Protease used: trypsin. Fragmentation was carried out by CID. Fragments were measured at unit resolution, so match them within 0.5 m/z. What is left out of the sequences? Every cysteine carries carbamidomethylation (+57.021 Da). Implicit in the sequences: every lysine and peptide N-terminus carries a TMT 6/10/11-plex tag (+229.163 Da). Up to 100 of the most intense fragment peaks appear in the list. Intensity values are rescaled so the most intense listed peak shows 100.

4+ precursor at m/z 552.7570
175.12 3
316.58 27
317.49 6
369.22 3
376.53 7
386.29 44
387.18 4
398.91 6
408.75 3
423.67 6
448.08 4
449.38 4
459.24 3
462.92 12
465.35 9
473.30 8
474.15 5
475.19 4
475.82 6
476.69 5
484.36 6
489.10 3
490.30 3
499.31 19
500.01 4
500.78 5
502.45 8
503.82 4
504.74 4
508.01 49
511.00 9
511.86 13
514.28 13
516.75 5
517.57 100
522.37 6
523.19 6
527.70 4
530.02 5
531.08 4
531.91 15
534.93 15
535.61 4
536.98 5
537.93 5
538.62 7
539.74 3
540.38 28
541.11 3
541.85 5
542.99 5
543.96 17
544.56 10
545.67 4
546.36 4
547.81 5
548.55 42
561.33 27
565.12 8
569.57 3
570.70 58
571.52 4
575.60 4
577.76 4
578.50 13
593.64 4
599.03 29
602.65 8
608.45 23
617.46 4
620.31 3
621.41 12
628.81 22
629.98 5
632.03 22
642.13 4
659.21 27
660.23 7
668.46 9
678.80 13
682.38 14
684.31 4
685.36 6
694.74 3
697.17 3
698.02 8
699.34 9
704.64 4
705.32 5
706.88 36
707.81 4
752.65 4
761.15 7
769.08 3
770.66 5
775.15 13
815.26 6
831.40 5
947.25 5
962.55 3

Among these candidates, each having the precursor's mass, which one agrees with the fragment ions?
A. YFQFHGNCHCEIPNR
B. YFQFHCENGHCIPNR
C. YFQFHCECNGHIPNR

Option B.

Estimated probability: 99%
Peak identities: 175.12 = y1, 386.29 = y3, 499.31 = y4, 659.21 = y5, 628.81 = y10++, 465.35 = y11+++, 514.28 = y12+++, 540.38 = b2, 668.46 = b3, 621.41 = b7++, 706.88 = b9++, 517.57 = b10+++, 570.70 = b11+++, 608.45 = b12+++, 678.80 = b8++ or b14+++, 387.18 = y3 isotope, 660.23 = y5 isotope